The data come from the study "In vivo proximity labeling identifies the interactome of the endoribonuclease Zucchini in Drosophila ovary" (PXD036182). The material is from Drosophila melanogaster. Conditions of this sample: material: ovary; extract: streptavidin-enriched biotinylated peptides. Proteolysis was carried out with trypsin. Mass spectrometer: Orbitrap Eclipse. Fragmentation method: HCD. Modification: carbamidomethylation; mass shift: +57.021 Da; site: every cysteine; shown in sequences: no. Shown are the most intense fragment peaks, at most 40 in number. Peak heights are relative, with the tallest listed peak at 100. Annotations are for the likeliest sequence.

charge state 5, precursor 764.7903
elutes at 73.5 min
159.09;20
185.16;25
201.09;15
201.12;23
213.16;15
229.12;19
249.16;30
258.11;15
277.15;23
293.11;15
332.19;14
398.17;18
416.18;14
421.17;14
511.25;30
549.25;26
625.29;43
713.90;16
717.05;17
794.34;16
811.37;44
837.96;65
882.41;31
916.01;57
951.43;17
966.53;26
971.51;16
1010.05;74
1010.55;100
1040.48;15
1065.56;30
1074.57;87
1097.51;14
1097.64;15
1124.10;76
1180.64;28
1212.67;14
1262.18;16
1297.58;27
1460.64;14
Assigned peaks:
332.19,y4
1097.64,y11
1212.67,y12
713.90,y14^2+
837.96,y16^2+
916.01,y18^2+
966.53,y19^2+
1010.05,y20^2+
1074.57,y21^2+
1124.10,y22^2+
1180.64,y23^2+
1262.18,y24^2+
398.17,b4
511.25,b5
625.29,b6
811.37,b7
882.41,b8
1040.48,b10
1097.51,b11
1297.58,b13
1460.64,b14
201.12,y2-NH3
1065.56,y21-H2O^2+
794.34,b7-NH3
951.43,b9-H2O
185.16,internal IV-CO
201.09,internal AE
213.16,internal IV
229.12,internal VE
249.16,internal YI-CO
258.11,internal GAE
277.15,internal YI
293.11,internal EY
421.17,internal GAEY
159.09,immonium W
1010.55,y20^2+ M+1
Peptide matches: {"DPANINWASAGAEYIVESTGVFTTIDKASTHLKGGAK": "probable", "PDANINWASAGAEYIVESTGVFTTIDKASTHLKGGAK": "outside chance"}
The peaks leave doubt about the order of one residue pair.
Modified residues: none | Monoisotopic mass: 3818.9115 Da | Mass error: +0.9 ppm | Bond coverage: 19 of 36 | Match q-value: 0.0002 | Source protein: Glyceraldehyde-3-phosphate dehydrogenase 2 (Gapdh2, P07487) | Neutral mass: 3818.915 Da | Residues whose order the peaks leave open: D1-N4, S9-A10, A12-E13, G20-V21, F22-T23, T24-I25, K27-K33, G34-K37